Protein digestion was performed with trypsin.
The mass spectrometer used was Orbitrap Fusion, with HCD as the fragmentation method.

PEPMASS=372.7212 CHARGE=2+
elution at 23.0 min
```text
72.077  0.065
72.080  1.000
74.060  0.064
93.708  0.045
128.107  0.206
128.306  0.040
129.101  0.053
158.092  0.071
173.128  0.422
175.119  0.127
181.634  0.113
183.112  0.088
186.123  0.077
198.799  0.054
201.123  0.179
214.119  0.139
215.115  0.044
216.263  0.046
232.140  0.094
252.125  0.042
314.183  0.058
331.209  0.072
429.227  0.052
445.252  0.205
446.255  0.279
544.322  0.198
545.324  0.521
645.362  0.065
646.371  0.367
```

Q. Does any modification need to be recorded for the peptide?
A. None.

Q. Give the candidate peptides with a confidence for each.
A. VTVNVGR
Confidence: high
Next best: n/a

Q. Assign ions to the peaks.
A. 72.080 imm V, 173.128 a2, 445.252 y4, 544.322 y5, 201.123 b2, 214.119 int(VN), 175.119 y1, 232.140 y2, 183.112 b2-H2O, 186.123 int(VN-CO), 331.209 y3, 158.092 y1-NH3, 645.362 y6, 74.060 imm T, 314.183 y3-NH3, 215.115 y2-NH3

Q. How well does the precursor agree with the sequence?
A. Computed m/z 372.7218, giving -1.5 ppm error.

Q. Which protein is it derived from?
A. Putative DEAD-box ATP-dependent RNA helicase 43 (RH43, Q9SZB4), residues 310 to 316 (other genes whose proteins hold it: 6).

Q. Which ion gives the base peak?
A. m/z 72.080 is labelled imm V, which refers to the immonium ion of valine.